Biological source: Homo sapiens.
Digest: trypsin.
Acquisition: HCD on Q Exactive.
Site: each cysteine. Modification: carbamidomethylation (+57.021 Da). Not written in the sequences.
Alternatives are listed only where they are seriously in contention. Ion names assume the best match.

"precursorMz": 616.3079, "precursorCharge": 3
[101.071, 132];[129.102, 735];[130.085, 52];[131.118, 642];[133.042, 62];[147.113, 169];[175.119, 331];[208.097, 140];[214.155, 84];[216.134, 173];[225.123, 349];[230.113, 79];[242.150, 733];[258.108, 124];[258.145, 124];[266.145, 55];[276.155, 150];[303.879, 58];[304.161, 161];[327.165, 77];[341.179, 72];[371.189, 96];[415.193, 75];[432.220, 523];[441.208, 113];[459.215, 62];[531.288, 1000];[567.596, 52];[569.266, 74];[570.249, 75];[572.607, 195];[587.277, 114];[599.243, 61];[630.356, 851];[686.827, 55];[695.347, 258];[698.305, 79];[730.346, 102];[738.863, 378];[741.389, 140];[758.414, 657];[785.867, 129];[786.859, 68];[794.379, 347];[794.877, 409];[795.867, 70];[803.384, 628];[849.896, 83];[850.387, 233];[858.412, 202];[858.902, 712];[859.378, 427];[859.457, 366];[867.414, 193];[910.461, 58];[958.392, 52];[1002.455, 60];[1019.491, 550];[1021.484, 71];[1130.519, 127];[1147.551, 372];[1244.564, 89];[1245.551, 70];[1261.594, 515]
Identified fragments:
- 175.119: y1
- 304.161: y2
- 432.220: y3
- 531.288: y4
- 266.145: y4++
- 630.356: y5
- 758.414: y6
- 859.457: y7
- 1019.491: y8
- 1147.551: y9
- 1261.594: y10
- 695.347: y11++
- 738.863: y12++
- 803.384: y13++
- 867.414: y14++
- 242.150: b2
- 371.189: b3
- 415.193: y3-NH3
- 208.097: y3-NH3++
- 741.389: y6-NH3
- 1130.519: y9-NH3
- 1244.564: y10-NH3
- 730.346: y12-NH3++
- 794.379: y13-H2O++
- 794.877: y13-NH3++
- 858.412: y14-H2O++
- 858.902: y14-NH3++
- 225.123: b2-NH3
- 214.155: a2
- 216.134: int(SK)
- 230.113: int(TQ)
- 258.108: int(QE)
- 459.215: int(ESKN)
- 101.071: Imm-Q
- 133.042: Imm-C(cam)
Candidate peptides:
* IQESKNQCTQVVQER (99%)
Formula: C74H127N25O28S | Monoisotopic mass: 1845.9003 Da | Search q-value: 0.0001 | Protein: Desmoplakin (DSP, P15924) | Precursor neutral mass: 1845.902 Da | Order not shown by the fragments: none